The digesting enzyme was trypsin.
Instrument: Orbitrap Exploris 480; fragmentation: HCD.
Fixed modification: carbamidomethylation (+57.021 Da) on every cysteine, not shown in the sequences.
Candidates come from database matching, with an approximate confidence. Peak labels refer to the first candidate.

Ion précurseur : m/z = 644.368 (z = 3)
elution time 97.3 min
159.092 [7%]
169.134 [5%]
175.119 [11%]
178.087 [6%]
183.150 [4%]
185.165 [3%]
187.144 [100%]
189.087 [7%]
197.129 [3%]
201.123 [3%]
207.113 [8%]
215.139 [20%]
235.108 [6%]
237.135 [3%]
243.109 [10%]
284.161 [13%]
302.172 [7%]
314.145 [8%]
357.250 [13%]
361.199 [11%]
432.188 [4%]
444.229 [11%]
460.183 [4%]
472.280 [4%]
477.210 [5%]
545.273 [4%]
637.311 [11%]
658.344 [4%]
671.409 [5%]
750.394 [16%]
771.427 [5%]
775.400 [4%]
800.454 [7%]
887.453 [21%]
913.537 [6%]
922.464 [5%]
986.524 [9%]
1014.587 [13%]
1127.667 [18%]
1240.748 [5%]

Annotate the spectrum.
- a2, 187.14
- b2, 215.14
- y10, 1127.67
- y9, 1014.59
- y3, 357.25
- int(AGN), 243.11
- int(YA-28), 207.11
- int(AGNA), 314.15
- y7, 800.45
- int(YA), 235.11
- y8, 913.54
- y11, 1240.75
- y6, 671.41
- y4, 472.28
- b2-18, 197.13

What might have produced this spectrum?
#1 TIYAGNAILTLEAKDPIK	firm, 99%

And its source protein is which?
Electron transfer flavoprotein subunit alpha (A0A8R2LUX5), residues 146 to 163.

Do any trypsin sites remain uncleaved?
Missed after K14; count 1.